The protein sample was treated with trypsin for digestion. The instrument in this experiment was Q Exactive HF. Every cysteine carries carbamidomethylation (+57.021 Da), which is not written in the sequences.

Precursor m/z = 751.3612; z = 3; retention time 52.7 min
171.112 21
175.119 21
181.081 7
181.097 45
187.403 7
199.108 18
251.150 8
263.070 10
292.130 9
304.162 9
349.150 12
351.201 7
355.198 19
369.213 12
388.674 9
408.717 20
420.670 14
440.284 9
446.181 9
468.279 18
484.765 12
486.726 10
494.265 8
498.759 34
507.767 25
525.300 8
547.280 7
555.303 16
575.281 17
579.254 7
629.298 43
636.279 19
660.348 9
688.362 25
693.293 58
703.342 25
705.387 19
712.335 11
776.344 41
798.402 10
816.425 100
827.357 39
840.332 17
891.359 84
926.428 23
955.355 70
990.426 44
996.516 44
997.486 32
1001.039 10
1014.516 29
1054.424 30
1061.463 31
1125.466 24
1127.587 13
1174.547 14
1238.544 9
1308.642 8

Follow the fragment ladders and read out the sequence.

At charge 3+, a precursor m/z of 751.3612 gives a neutral mass of 2251.062 Da.

Starting from water plus a proton (19.018), the y series reads from the C-terminus:
y1 175.119: +156.101 = R
y2 304.162: +129.043 = E
y4 579.254: +275.092 = a gap that fits M(+15.99) + Q (order open)
y5 636.279: +57.025 = G
y6 693.293: +57.014 = G
y7 840.332: +147.039 = M(+15.99)
y8 955.355: +115.023 = D
y9 1054.424: +99.069 = V
y10 1125.466: +71.042 = A
y11 1238.544: +113.078 = L/I
Last y ion to whole peptide (MH+): 1013.53 = unidentified residues

In the b series, reading runs from the N-terminus and begins at a proton (1.007):
b ion 369.213: +368.206 = unidentified residues
b ion 468.279: +99.066 = V
b ion 525.300: +57.021 = G
b ion 688.362: +163.062 = Y
b ion 816.425: +128.063 = Q
b ion 1014.516: +198.091 = a gap that fits P + T (order open)
b ion 1127.587: +113.071 = L/I

That gives (368.206 Da)VGYQ(198.091 Da)LAVDM[Oxidation]GG(275.092 Da)ER; these steps do not settle the rest. Mass does not tell L from I, so L stands for either.

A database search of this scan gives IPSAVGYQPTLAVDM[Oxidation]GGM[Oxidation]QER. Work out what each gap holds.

368.206: IPSA, 368.206 by calculation
198.091: PT, 198.100 by calculation
275.092: M[Oxidation]Q, 275.094 by calculation
Whole peptide: calculated 2251.061 Da, measured 2251.062.

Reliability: 98%
Fragment matches: 171.112 (AV internal); 175.119 (y1); 181.097 (PT-18 internal); 199.108 (PT internal); 263.070 (DM[Oxidation] internal); 292.130 (YQ internal); 304.162 (y2); 349.150 (GYQ internal); 351.201 (b4-18); 355.198 (PSAV internal); 369.213 (b4); 420.670 (y7^2); 440.284 (a5); 468.279 (b5); 525.300 (b6); 575.281 (PSAVGY internal); 579.254 (y4); 629.298 (y6-64); 636.279 (y5); 688.362 (b7); 693.293 (y6); 798.402 (b8-18); 816.425 (b8); 840.332 (y7); 891.359 (y8-64); 955.355 (y8); 990.426 (y9-64); 996.516 (b10-18); 997.486 (b10-17); 1014.516 (b10); 1054.424 (y9); 1061.463 (y20-17^2); 1125.466 (y10); 1127.587 (b11); 1174.547 (y11-64); 1238.544 (y11)